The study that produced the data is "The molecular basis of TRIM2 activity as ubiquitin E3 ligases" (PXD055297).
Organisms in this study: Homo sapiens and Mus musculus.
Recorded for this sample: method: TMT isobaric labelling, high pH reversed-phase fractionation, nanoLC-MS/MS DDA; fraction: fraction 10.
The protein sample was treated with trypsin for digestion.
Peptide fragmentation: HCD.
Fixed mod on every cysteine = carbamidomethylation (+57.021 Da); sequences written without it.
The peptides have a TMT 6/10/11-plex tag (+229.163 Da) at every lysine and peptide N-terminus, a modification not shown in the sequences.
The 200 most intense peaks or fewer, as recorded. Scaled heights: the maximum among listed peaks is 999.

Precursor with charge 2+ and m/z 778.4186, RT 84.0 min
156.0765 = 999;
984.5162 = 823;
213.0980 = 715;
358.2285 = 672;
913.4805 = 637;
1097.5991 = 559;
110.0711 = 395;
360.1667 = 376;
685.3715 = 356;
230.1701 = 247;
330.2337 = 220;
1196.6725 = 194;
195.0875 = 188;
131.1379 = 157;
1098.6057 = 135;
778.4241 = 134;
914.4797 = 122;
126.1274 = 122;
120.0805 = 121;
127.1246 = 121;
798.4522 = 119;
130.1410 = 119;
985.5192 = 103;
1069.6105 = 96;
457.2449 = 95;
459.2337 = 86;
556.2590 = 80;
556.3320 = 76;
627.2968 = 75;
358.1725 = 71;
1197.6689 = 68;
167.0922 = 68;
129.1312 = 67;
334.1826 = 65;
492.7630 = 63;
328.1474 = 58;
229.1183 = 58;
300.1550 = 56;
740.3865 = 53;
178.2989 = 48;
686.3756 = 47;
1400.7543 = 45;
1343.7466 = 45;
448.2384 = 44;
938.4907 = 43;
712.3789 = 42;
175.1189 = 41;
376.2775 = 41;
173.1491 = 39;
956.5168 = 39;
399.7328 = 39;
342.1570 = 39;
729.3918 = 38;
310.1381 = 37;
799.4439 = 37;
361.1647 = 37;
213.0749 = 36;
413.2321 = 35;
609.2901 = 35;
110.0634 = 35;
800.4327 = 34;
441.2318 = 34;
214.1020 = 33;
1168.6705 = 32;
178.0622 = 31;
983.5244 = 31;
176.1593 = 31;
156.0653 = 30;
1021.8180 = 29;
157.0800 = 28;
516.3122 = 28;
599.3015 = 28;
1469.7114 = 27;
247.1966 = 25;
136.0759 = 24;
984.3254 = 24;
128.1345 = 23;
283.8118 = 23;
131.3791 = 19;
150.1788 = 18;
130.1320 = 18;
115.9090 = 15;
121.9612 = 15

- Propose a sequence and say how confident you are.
  QPTELDALVFGH, 99%

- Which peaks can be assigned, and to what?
  m/z 110.0711: imm H
m/z 120.0805: imm F
m/z 126.1274: tag reporter
m/z 127.1246: tag reporter
m/z 128.1345: tag reporter
m/z 129.1312: tag reporter
m/z 130.1320: tag reporter
m/z 130.1410: tag reporter
m/z 131.1379: tag reporter
m/z 156.0765: y1
m/z 157.0800: y1 iso1
m/z 195.0875: y2-H2O
m/z 213.0980: y2
m/z 214.1020: y2 iso1
m/z 229.1183: int LD
m/z 230.1701: tag ion
m/z 300.1550: int LDA
m/z 310.1381: int PTE-H2O
m/z 328.1474: int PTE
m/z 330.2337: a1
m/z 342.1570: y3-H2O
m/z 358.2285: b1
m/z 360.1667: y3
m/z 441.2318: int PTEL
m/z 459.2337: y4
m/z 556.2590: int PTELD
m/z 556.3320: b3
m/z 627.2968: int PTELDA
m/z 685.3715: b4
m/z 686.3756: b4 iso1
m/z 778.4241: precursor++
m/z 798.4522: b5
m/z 913.4805: b6
m/z 914.4797: b6 iso1
m/z 984.5162: b7
m/z 985.5192: b7 iso1
m/z 1069.6105: a8
m/z 1097.5991: b8
m/z 1098.6057: b8 iso1
m/z 1168.6705: a9
m/z 1196.6725: b9
m/z 1197.6689: b9 iso1
m/z 1343.7466: b10
m/z 1400.7543: b11

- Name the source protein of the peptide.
  Metaxin-2 (MTX2, O75431, Homo sapiens), residues 207 to 218 (other genes whose proteins hold it: 1).